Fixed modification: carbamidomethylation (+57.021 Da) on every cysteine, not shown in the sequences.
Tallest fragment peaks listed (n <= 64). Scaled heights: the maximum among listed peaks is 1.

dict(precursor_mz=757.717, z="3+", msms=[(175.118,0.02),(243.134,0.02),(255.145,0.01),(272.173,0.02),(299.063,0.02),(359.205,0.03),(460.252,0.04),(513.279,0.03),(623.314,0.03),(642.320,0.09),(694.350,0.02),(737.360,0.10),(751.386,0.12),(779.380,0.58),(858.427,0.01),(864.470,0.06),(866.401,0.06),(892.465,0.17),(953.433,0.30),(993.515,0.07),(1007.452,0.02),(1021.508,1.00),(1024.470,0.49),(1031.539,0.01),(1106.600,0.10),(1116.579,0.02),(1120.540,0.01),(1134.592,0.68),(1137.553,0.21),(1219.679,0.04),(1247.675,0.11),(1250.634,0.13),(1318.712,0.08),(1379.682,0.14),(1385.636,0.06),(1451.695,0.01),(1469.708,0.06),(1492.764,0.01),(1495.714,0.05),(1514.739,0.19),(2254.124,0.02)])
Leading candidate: VRQEEHIELIASENYTSPR
Confidence in the match: high
Modified residues: none; Theoretical neutral mass: 2270.1291 Da; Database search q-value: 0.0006; Neutral mass: 2270.129 Da; Residues whose order the peaks leave open: V1-E4
Matched peaks: y1 at 175.12; y2 at 272.17; y3 at 359.21; y4 at 460.25; y5 at 623.31; y6 at 737.36; y7 at 866.40; y8 at 953.43; y9 at 1024.47; y10 at 1137.55; y11 at 1250.63; y12 at 1379.68; y13 at 1492.76; b4 at 513.28; b5 at 642.32; b6 at 779.38; b7 at 892.47; b8 at 1021.51; b9 at 1134.59; b10 at 1247.68; b11 at 1318.71; y2-NH3 at 255.15; y9-NH3 at 1007.45; b9-H2O at 1116.58; a6 at 751.39; a7 at 864.47; a8 at 993.52; a9 at 1106.60; a10 at 1219.68; internal IE at 243.13

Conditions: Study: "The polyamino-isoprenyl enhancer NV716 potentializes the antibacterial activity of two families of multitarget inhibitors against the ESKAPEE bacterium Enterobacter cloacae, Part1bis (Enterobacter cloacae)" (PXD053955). Biological source: Enterobacter cloacae. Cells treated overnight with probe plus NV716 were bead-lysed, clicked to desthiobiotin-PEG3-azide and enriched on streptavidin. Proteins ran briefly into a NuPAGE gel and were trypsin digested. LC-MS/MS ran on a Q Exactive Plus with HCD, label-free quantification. Experimental condition: strain: ATCC 23355; material: cell lysate; extract: streptavidin enrichment of click-labelled proteins. The sample was digested using trypsin. Instrument: Q Exactive Plus. Fragments with a clear isotope pattern were recalculated as singly charged ions.